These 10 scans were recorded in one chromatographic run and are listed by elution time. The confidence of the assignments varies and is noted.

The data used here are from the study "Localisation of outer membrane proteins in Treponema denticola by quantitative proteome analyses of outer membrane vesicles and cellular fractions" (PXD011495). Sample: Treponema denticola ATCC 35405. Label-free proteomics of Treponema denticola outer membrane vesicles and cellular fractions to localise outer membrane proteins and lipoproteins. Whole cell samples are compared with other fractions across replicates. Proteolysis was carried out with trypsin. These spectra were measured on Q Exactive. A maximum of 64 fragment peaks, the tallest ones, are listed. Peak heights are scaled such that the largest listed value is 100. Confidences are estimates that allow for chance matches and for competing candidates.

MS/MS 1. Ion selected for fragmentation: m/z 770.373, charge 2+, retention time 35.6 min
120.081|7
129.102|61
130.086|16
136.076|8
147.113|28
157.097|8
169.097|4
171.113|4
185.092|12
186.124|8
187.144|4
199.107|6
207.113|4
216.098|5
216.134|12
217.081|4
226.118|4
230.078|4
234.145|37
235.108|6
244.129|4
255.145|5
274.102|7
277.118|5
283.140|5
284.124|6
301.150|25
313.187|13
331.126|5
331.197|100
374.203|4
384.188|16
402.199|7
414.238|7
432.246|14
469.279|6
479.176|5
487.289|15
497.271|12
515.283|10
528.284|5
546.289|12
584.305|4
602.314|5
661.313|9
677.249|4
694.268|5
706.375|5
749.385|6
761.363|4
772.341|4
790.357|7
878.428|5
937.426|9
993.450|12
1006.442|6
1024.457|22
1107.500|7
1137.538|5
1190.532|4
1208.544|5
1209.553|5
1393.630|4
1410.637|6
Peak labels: y3 (331.197), y1-H2O (129.102), y2 (234.145), y1 (147.113), b3 (301.150), y9 (1024.457), b4-H2O (384.188), y1-NH3 (130.086), a5 (487.289), y4 (432.246), y3-H2O (313.187), y5 (546.289), y2-H2O (216.134), b5-H2O (497.271), internal PS (185.092), b9 (993.450), b5 (515.283), y6 (661.313), y8 (937.426), b2 (186.124), internal PS-CO (157.097), y4-H2O (414.238), internal GDT (274.102), b10 (1107.500), immonium F (120.081), b4 (402.199), y7 (790.357), internal TP (199.107), internal SF (235.108), b3-NH3 (284.124), b7 (749.385), y9-H2O (1006.442), y13 (1410.637), b8 (878.428), y10 (1137.538), internal DNT (331.126), b3-H2O (283.140), b11 isotope (1209.553), internal NT (216.098), internal FE (277.118), b6 (602.314), internal SFED (479.176), b11 (1208.544), internal DN (230.078), p-NH3^2 (761.363), internal SF-CO (207.113), b11-H2O (1190.532), a4 (374.203), internal TP-CO (171.113), internal DT (217.081), b2-NH3 (169.097), b6-H2O (584.305), y7-H2O (772.341)
Ranked matches:
#1 KGDTISFEDNTPSK as its M+1 isotope, 99%
Share of listed intensity explained: 92%
From protein: Conserved domain protein (TDE_1862, Q73LK0)
Order not fixed by the main ion series: none

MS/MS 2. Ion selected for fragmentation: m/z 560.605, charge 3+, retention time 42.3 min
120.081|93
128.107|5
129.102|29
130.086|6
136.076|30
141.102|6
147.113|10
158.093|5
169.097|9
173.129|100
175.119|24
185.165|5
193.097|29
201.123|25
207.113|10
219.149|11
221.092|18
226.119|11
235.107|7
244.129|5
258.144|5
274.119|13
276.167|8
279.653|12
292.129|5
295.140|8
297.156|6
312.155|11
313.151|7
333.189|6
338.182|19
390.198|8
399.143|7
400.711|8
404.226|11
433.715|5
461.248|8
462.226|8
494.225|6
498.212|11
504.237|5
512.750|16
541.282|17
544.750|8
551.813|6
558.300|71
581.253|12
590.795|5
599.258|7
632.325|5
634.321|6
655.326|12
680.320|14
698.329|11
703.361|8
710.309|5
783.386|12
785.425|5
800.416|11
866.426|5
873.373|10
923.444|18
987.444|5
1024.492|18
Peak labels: a2 (173.129), immonium F (120.081), b2 (201.123), y1 (175.119), y8-CH4SO (923.444), y9-CH4SO (1024.492), y4 (541.282), y9-CH4SO^2 (512.750), internal FSG-H2O (274.119), y6 (783.386), y5 (655.326), y3 (404.226), internal SGV-H2O (226.119), y8-CH4SO^2 (462.226), y2 (276.167), y9^2 (544.750), y8^2 (494.225), y7-CH4SO (866.426), internal FSG (292.129), internal SGV (244.129), internal GVT (258.144), y8 (987.444), y1-NH3 (158.093)
Ranked matches:
#1 SLFSGVTGM[Oxidation]QNHQTR as its M+1 isotope, 99%
Share of listed intensity explained: 48%
From protein: Flagellar hook protein FlgE (flgE, F7IUZ4)
Order not fixed by the main ion series: S1-L2, F3-V6, G8-M9

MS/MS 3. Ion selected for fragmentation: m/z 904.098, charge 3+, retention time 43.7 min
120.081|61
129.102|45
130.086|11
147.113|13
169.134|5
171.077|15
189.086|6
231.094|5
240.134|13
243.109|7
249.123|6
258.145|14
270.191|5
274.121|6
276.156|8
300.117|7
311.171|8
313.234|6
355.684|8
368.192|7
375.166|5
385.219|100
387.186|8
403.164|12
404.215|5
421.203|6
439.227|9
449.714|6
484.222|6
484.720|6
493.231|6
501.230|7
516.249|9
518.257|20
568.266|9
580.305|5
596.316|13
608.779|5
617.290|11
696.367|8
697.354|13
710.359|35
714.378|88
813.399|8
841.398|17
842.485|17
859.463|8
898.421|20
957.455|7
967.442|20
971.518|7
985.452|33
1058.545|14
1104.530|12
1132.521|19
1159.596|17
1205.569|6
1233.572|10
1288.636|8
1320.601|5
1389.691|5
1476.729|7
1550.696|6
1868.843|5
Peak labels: b3 (385.219), y6 (714.378), immonium F (120.081), y1-H2O (129.102), b6 (710.359), b9 (985.452), b8 (898.421), b9-H2O (967.442), y4 (518.257), b10 (1132.521), b7 (841.398), y10 (1159.596), internal TS-H2O (171.077), y2-H2O (258.145), y9 (1058.545), y6-NH3 (697.354), y1 (147.113), b5 (596.316), a10 (1104.530), b11^2 (617.290), y1-NH3 (130.086), b11 (1233.572), internal PVNQ (439.227), y6-H2O (696.367), y2 (276.156), y3-NH3 (387.186), a7 (813.399), y11 (1288.636), internal PVN (311.171), b6^2 (355.684), y4-NH3 (501.230), internal NQ (243.109), a9 (957.455), y8 (971.518), y13 (1476.729), b3-NH3 (368.192), b8^2 (449.714), internal FT (249.123), internal TS (189.086), b7^2 (421.203), b9-NH3^2 (484.720), a11 (1205.569), b9^2 (493.231), b9-H2O^2 (484.222), b14 (1550.696), y3 (404.215), y10^2 (580.305), y12 (1389.691), b11-NH3^2 (608.779), b12 (1320.601), b2 (270.191)
Ranked matches:
#1 RIDPNNMGSFTSTETSEKPVNQEK as its M+1 isotope, 99%
Share of listed intensity explained: 88%
From protein: Probable endolytic peptidoglycan transglycosylase RlpA (rlpA, Q73L35)
Order not fixed by the main ion series: R1-I2, P4-N5, E17-K18, P19-V20

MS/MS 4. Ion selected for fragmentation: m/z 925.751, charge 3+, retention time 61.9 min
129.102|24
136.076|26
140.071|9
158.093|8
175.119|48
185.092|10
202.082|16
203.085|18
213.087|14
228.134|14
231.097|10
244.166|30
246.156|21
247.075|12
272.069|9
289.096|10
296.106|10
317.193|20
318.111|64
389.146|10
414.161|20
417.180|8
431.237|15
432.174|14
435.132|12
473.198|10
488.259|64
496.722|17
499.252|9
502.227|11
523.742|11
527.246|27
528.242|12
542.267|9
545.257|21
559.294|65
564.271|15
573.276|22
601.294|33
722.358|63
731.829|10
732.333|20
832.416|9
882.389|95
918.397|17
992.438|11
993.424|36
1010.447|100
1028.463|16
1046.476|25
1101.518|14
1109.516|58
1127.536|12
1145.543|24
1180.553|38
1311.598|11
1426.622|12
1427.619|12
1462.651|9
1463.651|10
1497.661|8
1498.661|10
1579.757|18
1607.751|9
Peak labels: y9 (1010.447), y8 (882.389), y6 (559.294), internal MAD (318.111), y5 (488.259), y7 (722.358), y10 (1109.516), y1 (175.119), y11 (1180.553), b5-H2O (527.246), immonium Y (136.076), b10 (1046.476), b11 (1145.543), b11^2 (573.276), y2 (246.156), b5 (545.257), b14^2 isotope (732.333), y3 (317.193), b4-H2O (414.161), internal MA (203.085), internal SN (202.082), b10-H2O (1028.463), b11-H2O^2 (564.271), y4 (431.237), internal NI (228.134), b2-H2O (213.087), b4 (432.174), y13 isotope (1427.619), internal DM (247.075), y13 (1426.622), b11-H2O (1127.536), y12 (1311.598), b10^2 (523.742), b14 isotope (1463.651), b14^2 (731.829), y14 isotope (1498.661), internal QC[Carbamidomethyl] (289.096), b2 (231.097), y6-NH3 (542.267), b14 (1462.651), internal VMAD (417.180), y1-NH3 (158.093), y14 (1497.661)
Ranked matches:
#1 ETSNIKDGSNVMADMAVQC[Carbamidomethyl]YAGNAAR as its M+2 isotope, 99%
Share of listed intensity explained: 78%
From protein: Urocanate hydratase (hutU, Q73JG9)
Order not fixed by the main ion series: E1-T2, S3-N4, K6-N10

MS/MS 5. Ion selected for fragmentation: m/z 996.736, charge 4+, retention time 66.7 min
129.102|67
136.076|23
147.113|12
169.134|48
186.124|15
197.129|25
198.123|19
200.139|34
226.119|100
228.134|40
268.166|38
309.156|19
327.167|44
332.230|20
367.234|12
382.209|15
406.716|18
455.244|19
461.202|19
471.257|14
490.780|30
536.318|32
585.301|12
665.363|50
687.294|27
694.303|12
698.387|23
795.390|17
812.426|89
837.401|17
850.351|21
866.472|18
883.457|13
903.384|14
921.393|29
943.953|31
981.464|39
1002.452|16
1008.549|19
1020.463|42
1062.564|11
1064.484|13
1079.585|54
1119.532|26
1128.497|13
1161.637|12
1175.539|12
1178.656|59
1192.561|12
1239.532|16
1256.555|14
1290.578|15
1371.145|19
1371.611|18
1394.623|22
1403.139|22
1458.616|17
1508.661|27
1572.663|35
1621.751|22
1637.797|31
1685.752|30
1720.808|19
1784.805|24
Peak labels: internal PQ (226.119), b8 (812.426), y1-H2O (129.102), b12 (1178.656), b11 (1079.585), y6 (665.363), internal PV-CO (169.134), internal PQT (327.167), internal NL (228.134), y10 (981.464), internal PVA (268.166), y15 (1572.663), b2 (200.139), y5 (536.318), y16 (1685.752), y15-CH4SO (1508.661), internal PV (197.129), y17 (1784.805), b7 (698.387), immonium Y (136.076), y16-CH4SO (1621.751), y14-CH4SO (1394.623), y3 (332.230), b9^2 (455.244), b10 (1008.549), y17-CH4SO (1720.808), internal PQT-H2O (309.156), internal PQ-CO (198.123), b8^2 (406.716), y14 (1458.616), y12-NH3 (1239.532), internal NPVA (382.209), internal GK (186.124), y12 (1256.555), b5 (471.257), y11 (1128.497), y12-CH4SO (1192.561), b12-NH3 (1161.637), y1 (147.113), internal PVAV (367.234), b6 (585.301), b11-NH3 (1062.564)
Ranked matches:
#1 AKDGVNLNPVAVPQTSSGEYAVVINSDQM[Oxidation]GSGDEGFGKK as its M+2 isotope, 98%
Share of listed intensity explained: 73%
From protein: UPF0033 domain-containing protein (TDE_0677, Q73PW8)
Order not fixed by the main ion series: A1-K2, D3-V5, P13-V22, S26-D27, G30-D33, G35-F36, G37-K38

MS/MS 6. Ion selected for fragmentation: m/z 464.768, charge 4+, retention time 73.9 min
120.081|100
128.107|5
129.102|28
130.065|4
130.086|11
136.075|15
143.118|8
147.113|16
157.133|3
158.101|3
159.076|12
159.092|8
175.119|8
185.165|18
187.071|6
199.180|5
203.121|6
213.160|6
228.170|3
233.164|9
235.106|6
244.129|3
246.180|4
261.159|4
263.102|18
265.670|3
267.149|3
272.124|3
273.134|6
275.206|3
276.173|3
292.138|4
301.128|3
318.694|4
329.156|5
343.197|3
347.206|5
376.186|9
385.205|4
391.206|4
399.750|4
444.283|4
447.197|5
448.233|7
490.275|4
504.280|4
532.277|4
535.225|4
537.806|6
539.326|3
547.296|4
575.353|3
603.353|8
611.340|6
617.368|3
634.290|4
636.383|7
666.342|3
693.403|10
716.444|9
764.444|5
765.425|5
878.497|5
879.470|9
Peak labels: immonium F (120.081), y1-H2O (129.102), internal DF (263.102), y1 (147.113), internal DA-CO (159.076), y1-NH3 (130.086), y7 (693.403), internal FL-CO (233.164), internal DFL (376.186), b6 (716.444), y9 (879.470), b5 (603.353), y6 (636.383), b9-NH3^2 (537.806), internal DA (187.071), internal DF-CO (235.106), y7^2 (347.206), y8 (764.444), y16^2 (878.497), y6^2 (318.694), internal PGHV (391.206), internal PGH (292.138), b4 (490.275), b14^3 (504.280), y2 (246.180), internal FL (261.159), b3 (343.197), y5 (539.326), internal KD (244.129), b2 (228.170), a5 (575.353)
Ranked matches:
#1 VKDFLIIFDAGPGHVVK as its M+1 isotope, 99%
Share of listed intensity explained: 65%
From protein: Lipoprotein (TDE_2054, Q73L12)
Order not fixed by the main ion series: I7-F8, G13-H14

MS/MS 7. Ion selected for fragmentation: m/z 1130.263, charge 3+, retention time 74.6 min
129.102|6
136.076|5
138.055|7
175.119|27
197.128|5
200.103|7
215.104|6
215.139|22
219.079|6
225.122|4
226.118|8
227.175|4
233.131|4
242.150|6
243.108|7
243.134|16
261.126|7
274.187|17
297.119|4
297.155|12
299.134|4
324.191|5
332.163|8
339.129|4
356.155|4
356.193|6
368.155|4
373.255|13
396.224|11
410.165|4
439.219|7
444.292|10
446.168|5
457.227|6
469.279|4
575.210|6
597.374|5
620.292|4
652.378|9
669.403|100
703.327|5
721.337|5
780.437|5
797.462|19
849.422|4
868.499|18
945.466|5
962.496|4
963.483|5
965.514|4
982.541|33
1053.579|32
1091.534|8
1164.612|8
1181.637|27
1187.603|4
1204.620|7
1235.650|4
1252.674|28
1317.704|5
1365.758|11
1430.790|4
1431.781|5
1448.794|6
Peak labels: y6 (669.403), y9 (982.541), y10 (1053.579), y12 (1252.674), y1 (175.119), y11 (1181.637), a2 (215.139), y7 (797.462), y8 (868.499), y2 (274.187), b2 (243.134), y3 (373.255), internal AQP (297.155), internal PQAV (396.224), y13 (1365.758), y4 (444.292), y6-NH3 (652.378), y11-NH3 (1164.612), internal QP (226.118), internal AM[Oxidation]L (332.163), b9 (1091.534), internal AQ (200.103), internal NQ (243.108), b4-H2O (439.219), b10 (1204.620), internal M[Oxidation]L (261.126), internal NQI (356.193), b4 (457.227), internal AM[Oxidation] (219.079), internal QI (242.150), y14-CH4SO (1448.794), internal VD (215.104), b11 (1317.704), b6-H2O (703.327), b8 (963.483), immonium Y (136.076), b12 isotope (1431.781), y7-NH3 (780.437), b8-H2O (945.466), b3-H2O (324.191), b6 (721.337), internal M[Oxidation]L-CO (233.131), b12 (1430.790), b10-NH3 (1187.603), internal IL (227.175), b5 (620.292), y12-NH3 (1235.650), internal NQIL (469.279), y9-NH3 (965.514), b2-H2O (225.122)
Ranked matches:
#1 EIVDYTKNQILIQSGTAM[Oxidation]LAQANAQPQAVVR as its M+2 isotope, 98%
Share of listed intensity explained: 90%
From protein: Flagellin (TDE_1475, Q73MN3)
Order not fixed by the main ion series: E1-I2, V3-D4, K7-N8, Q13-M18, P26-Q27

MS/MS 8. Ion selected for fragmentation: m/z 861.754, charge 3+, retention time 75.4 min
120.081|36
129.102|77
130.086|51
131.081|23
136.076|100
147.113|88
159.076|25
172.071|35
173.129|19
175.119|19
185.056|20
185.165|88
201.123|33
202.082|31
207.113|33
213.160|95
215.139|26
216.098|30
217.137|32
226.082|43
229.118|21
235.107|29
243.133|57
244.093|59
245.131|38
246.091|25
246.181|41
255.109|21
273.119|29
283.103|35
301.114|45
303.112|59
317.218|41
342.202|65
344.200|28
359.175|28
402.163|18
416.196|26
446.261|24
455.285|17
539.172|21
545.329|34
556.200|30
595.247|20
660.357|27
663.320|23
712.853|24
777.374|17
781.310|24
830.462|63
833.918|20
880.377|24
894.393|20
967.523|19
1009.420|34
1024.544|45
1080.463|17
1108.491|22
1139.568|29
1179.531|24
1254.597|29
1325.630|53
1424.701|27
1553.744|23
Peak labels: y1 (147.113), y1-H2O (129.102), internal VIE (342.202), y8 (830.462), internal GNM (303.112), y13 (1325.630), y1-NH3 (130.086), internal NEG (301.114), y10 (1024.544), y2 (246.181), y3 (317.218), internal NEG-H2O (283.103), y5 (545.329), b6-NH3 (556.200), y12 (1254.597), y11 (1139.568), b3 (273.119), internal NMI (359.175), internal MIV (344.200), y6 (660.357), y14 (1424.701), internal GNMI (416.196), b2 (159.076), y14^2 (712.853), y4 (446.261), y13^2 (663.320), a2 (131.081), y15 (1553.744), b3-H2O (255.109), y16^2 (833.918), y9 (967.523), b4 (402.163), internal IVIE (455.285), y15^2 (777.374)
Ranked matches:
#1 ASNEGNMIVIEVADDGHGIDVEAVK as its M+1 isotope, 99%
Share of listed intensity explained: 53%
From protein: Chemotaxis protein CheA (cheA, F7IW68)
Order not fixed by the main ion series: A1-S2, G5-V9, G18-I19

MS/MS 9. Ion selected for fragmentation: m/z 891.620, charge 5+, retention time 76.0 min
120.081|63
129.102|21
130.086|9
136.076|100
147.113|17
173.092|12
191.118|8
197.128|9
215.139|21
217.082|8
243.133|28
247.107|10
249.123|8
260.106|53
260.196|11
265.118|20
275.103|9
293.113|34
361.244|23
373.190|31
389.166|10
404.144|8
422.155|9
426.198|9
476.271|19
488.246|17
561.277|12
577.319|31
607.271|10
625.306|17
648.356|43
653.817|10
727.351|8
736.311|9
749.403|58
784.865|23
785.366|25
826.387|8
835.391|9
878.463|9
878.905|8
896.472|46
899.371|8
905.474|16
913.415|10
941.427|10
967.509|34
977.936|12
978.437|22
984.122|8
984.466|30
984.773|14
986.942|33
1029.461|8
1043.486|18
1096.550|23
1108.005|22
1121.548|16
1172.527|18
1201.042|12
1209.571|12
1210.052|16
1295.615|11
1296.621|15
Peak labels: immonium Y (136.076), immonium F (120.081), y7 (749.403), y8 (896.472), y6 (648.356), y9 (967.509), internal EY (293.113), b18^2 (986.942), y5 (577.319), internal EL (243.133), b14^2 isotope (785.366), y10 (1096.550), y3 (361.244), b14^2 (784.865), b20^2 (1108.005), b18-NH3^2 (978.437), y1-H2O (129.102), internal TL (215.139), internal EY-CO (265.118), y4 (476.271), b21^2 (1172.527), b19^2 (1043.486), b11^2 (625.306), b4 (488.246), y1 (147.113), b10 (1121.548), b18-H2O^2 (977.936), b10^2 (561.277), internal TA (173.092), b22^2 (1201.042), y22-H2O^2 (1295.615), y2 (260.196), internal TATD (389.166), b12^2 (653.817), b17-H2O^2 (913.415), b15^2 (835.391), internal EYE (422.155), internal TL-H2O (197.128), y1-NH3 (130.086), internal EY-H2O (275.103), y8-H2O (878.463), internal DT (217.082), b16^2 (878.905), b15-H2O^2 (826.387), b13^2 (727.351), internal FT (249.123), internal EYE-H2O (404.144)
Ranked matches:
#1 TETRPGWGVHQGFDTSSELEEGKEYEYEIEAFTATDTLK as its M+3 isotope, 99%
Share of listed intensity explained: 79%
From protein: Protease complex-associated polypeptide (prcA, F7ITJ4)
Order not fixed by the main ion series: T1-R4, P5-H10, S17-E18, K23-I29

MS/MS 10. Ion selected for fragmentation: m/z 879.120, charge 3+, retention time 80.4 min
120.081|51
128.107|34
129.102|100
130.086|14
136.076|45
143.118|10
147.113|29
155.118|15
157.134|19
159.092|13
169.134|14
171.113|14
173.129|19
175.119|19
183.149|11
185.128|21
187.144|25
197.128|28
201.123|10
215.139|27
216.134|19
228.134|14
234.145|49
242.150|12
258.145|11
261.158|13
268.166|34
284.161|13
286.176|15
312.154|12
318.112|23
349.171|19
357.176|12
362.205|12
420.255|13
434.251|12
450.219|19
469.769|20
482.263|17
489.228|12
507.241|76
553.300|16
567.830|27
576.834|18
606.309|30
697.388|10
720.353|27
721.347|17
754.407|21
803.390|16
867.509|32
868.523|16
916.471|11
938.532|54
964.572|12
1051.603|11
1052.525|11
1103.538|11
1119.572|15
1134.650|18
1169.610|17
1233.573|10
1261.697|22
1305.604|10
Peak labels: y1-H2O (129.102), y5 (507.241), b10 (938.532), y2 (234.145), internal ALT-H2O (268.166), y6 (606.309), y1 (147.113), internal PV (197.128), y7 (720.353), b12-H2O^2 (567.830), internal LT (215.139), internal LT-CO (187.144), internal LA (185.128), b8 (754.407), b10^2 (469.769), y4 (450.219), y2-H2O (216.134), internal LA-CO (157.134), y3 (349.171), b12-H2O (1134.650), b12^2 (576.834), internal PVDGL (482.263), internal PVDGLA (553.300), internal ALT (286.176), b2 (171.113), internal PV-CO (169.134), y1-NH3 (130.086), internal DGLA (357.176), internal PVD (312.154), y5-H2O (489.228), b9^2 (434.251), b5^2 (242.150), b3 (258.145), b7 (697.388), a2 (143.118), y12-CH4SO (1233.573)
Ranked matches:
#1 LGSKPVDGLALTLAM[Oxidation]DALMNVGTDSK as its M+2 isotope, 70%
#2 LGSKPVDGLALTLAMDALM[Oxidation]NVGTDSK as its M+2 isotope, 15%
#3 LGSKPVDGLALTLAMDALM[Oxidation]N[Deamidated]VGTDSK as its M+1 isotope, 10%
From protein: Major outer sheath protein (TDE_0405, F7IWF6)